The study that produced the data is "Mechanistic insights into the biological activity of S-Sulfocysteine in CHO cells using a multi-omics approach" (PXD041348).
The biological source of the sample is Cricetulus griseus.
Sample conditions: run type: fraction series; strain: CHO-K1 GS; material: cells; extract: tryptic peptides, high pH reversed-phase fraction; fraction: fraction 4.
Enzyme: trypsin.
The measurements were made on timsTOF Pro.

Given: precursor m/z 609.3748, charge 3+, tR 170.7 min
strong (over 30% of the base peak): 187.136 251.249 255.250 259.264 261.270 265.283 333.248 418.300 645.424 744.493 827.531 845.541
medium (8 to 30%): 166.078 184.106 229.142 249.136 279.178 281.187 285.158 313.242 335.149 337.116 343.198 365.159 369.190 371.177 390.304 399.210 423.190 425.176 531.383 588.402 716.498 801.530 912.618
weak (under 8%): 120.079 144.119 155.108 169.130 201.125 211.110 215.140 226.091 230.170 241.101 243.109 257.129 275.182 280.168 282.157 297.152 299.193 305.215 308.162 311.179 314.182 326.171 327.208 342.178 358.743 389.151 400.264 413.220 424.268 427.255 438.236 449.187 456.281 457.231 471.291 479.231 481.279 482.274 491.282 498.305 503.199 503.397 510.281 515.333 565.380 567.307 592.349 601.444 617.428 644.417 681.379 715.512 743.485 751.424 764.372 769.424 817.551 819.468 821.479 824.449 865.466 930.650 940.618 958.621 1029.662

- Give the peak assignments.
  343.198 = y3 +PNI | 456.281 = y4 +L | 418.300 = b1 +[TMTpro]-L | 531.383 = b2 +L | 588.402 = b3 +G | 645.424 = b4 +G | 744.493 = b5 +V | 845.541 = b6 +T | 958.621 = b7 +I | 1029.662 = b8 +A | 326.171 = y3-NH3 | 827.531 = b6-H2O | 940.618 = b7-H2O | 390.304 = a1 | 617.428 = a4 | 716.498 = a5 | 817.551 = a6 | 243.109 = internal QGG | 342.178 = internal QGGV | 305.215 = tag ion

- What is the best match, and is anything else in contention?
  #1 [TMTpro]-LLGGVTIAQGGVLPNI [confident]

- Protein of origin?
  Histone H2A (LOC100757539, G3I968), residues 97 to 112 (other genes whose proteins hold it: 2).